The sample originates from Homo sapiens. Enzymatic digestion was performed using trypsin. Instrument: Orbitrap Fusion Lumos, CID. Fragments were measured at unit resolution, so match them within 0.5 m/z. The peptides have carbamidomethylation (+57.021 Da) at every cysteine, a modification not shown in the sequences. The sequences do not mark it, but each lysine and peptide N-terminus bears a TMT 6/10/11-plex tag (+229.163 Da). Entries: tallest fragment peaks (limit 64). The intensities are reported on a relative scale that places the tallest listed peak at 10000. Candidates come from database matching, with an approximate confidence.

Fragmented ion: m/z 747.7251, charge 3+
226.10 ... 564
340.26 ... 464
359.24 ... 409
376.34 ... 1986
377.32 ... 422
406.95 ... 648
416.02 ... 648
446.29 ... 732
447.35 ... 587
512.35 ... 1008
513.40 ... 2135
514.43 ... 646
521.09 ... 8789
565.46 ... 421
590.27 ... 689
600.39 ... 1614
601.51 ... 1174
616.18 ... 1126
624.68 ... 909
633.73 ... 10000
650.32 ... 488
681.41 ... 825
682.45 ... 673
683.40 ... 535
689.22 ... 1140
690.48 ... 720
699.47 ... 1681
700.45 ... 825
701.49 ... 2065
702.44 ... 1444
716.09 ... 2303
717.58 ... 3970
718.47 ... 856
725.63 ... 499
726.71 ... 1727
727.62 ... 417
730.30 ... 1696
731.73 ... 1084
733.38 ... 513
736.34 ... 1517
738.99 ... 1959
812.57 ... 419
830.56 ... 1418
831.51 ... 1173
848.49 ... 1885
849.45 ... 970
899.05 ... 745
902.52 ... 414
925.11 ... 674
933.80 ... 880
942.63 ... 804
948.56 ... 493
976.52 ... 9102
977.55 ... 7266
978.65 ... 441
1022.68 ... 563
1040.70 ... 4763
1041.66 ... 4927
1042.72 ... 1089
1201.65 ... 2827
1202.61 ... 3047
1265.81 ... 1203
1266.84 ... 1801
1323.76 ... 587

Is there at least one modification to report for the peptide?
Negative.

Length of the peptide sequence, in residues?
16 residues.

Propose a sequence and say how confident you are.
ESPSSMQPQPLETSHK
Confidence in the match: confident, 99%

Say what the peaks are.
y9++ = 633.73 | b7 = 976.52 | y7++ = 521.09 | y7 = 1040.70 | b5 = 717.58 | b9 = 1201.65 | y2 = 513.40 | y4 = 701.49 | y1 = 376.34 | b6 = 848.49 | b5-H2O = 699.47 | y3 = 600.39 | y5 = 830.56 | y9 = 1265.81 | b6 iso1 = 849.45 | b15++ = 933.80 | b5 iso1 = 718.47 | b5-H2O iso1 = 700.45 | b2 = 446.29 | y2 iso1 = 514.43 | y7-H2O = 1022.68 | a7 = 948.56 | y1 iso1 = 377.32 | b1 = 359.24

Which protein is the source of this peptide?
Zinc finger and SCAN domain-containing protein 21 (ZSCAN21, Q9Y5A6), residues 156 to 171.

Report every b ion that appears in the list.
b1, b2, b5, b6, b7, b9 and b15.